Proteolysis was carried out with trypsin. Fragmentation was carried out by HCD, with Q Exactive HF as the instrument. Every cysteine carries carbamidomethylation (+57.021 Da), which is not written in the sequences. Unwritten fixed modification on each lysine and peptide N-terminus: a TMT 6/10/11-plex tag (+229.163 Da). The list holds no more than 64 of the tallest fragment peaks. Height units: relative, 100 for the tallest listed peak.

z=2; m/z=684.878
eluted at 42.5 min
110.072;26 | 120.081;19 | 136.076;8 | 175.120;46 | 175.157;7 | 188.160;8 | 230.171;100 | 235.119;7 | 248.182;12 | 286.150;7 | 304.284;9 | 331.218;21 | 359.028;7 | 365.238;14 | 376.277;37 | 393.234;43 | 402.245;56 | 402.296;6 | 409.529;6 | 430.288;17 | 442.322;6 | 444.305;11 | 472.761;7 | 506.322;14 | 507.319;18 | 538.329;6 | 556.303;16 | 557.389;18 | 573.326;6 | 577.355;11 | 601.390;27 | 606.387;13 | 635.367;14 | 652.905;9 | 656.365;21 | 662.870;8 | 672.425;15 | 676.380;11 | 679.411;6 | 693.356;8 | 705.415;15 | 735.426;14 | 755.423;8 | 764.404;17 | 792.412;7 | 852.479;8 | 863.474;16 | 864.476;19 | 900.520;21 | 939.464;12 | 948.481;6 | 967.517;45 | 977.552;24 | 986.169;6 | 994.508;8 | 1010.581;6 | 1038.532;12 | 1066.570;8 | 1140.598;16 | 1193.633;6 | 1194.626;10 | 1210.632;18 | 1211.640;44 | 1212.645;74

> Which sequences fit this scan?
TVFQFDVQR
Match confidence: high

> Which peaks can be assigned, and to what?
230.171 (tag ion), 402.245 (y3), 175.120 (y1), 967.517 (b6), 331.218 (b1), 120.081 (Imm-F), 430.288 (b2), 705.415 (b4), 939.464 (y7), 1038.532 (y8), 577.355 (b3), 1194.626 (b8), 1066.570 (b7), 852.479 (b5), 792.412 (y6), 286.150 (y2-NH3), 402.296 (a2)
Probable second peptide in the scan: YLEEVMK, charge 2, m/z 685.39; its peaks: 376.277 (y1), 507.319 (y2), 606.387 (y3), 735.426 (y4), 764.404 (b4), 863.474 (b5), 864.476 (y5), 977.552 (y6), 994.508 (b6)